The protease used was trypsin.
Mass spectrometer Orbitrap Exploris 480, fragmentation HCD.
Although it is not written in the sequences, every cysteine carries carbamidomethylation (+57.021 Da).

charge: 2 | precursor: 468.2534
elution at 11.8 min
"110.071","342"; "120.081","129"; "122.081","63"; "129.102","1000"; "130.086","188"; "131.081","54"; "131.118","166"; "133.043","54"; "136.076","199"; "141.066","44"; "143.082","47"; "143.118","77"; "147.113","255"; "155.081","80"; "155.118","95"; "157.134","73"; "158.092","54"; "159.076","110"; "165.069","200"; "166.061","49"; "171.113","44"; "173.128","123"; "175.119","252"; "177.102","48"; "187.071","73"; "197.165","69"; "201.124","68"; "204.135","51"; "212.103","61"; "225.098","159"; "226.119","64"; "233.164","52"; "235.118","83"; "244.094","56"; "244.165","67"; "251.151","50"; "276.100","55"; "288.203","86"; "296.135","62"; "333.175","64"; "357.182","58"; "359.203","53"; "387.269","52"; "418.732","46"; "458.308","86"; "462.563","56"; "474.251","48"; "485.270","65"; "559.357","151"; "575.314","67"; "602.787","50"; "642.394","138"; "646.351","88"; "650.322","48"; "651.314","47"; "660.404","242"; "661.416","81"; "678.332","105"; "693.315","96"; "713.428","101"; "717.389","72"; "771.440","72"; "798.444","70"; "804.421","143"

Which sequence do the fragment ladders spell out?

At charge 2+, a precursor m/z of 468.2534 gives a neutral mass of 934.492 Da.

In the y series, reading runs from the C-terminus and begins at water plus a proton (19.018):
y1 175.119: +156.101 = R
y2 288.203: +113.084 = L/I
y3 387.269: +99.066 = V
y4 458.308: +71.039 = A
y5 559.357: +101.049 = T
y6 660.404: +101.047 = T
End of the y ladder to MH+: 275.10 = perhaps M(+15.99) + Q (order unknown)

The steps fix {275.10}TTAVLR, where a mass stands for residues that they leave open. L = Leu or Ile.

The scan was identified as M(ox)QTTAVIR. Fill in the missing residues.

- M(ox)Q: calculated 275.094, observed 275.10
Peptide mass: 934.491 Da (calculated).

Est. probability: 99%
Annotated peaks: [(158.092, "y1-NH3"), (175.119, "y1"), (212.103, "b2-CH4SO"), (276.100, "b2"), (288.203, "y2"), (387.269, "y3"), (458.308, "y4"), (559.357, "y5"), (642.394, "y6-H2O"), (660.404, "y6"), (771.440, "y7-NH3")]
Likely interfering peptide: KIADGLSAANKGEK [z=3] - y1 147.113, y3 333.175, b5 485.270, y5 575.314, y6 646.351, y7 717.389, y8 804.421